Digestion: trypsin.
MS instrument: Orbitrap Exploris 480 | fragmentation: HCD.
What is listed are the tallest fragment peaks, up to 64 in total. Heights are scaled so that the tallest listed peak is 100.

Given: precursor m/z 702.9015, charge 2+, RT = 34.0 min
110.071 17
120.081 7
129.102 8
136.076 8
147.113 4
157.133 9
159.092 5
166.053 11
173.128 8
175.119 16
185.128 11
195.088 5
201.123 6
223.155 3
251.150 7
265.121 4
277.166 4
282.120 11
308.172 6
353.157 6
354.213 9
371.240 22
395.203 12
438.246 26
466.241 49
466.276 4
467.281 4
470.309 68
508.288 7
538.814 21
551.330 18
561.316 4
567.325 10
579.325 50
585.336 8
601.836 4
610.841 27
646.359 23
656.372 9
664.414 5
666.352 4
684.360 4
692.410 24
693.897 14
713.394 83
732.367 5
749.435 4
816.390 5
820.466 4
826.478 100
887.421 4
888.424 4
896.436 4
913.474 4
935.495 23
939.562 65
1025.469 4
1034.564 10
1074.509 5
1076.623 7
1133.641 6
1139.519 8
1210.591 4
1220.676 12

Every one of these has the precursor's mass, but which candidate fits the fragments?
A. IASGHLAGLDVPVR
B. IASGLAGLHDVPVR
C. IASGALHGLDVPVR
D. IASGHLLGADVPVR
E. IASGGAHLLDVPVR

Answer: D

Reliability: firm
Interpreted peaks:
m/z 175.119: y1
m/z 371.240: y3
m/z 470.309: y4
m/z 585.336: y5
m/z 656.372: y6
m/z 713.394: y7
m/z 826.478: y8
m/z 939.562: y9
m/z 1076.623: y10
m/z 538.814: y10++
m/z 1133.641: y11
m/z 567.325: y11++
m/z 1220.676: y12
m/z 610.841: y12++
m/z 646.359: y13++
m/z 185.128: b2
m/z 466.241: b5
m/z 579.325: b6
m/z 692.410: b7
m/z 749.435: b8
m/z 820.466: b9
m/z 935.495: b10
m/z 1034.564: b11
m/z 354.213: y3-NH3
m/z 601.836: y12-H2O++
m/z 561.316: b6-H2O
m/z 157.133: a2
m/z 438.246: a5
m/z 551.330: a6
m/z 664.414: a7
m/z 693.897: precursor-H2O++
m/z 195.088: int. GH
m/z 223.155: int. HL-CO
m/z 251.150: int. HL
m/z 282.120: int. SGH
m/z 308.172: int. GHL
m/z 353.157: int. ASGH
m/z 395.203: int. SGHL
m/z 110.071: imm. H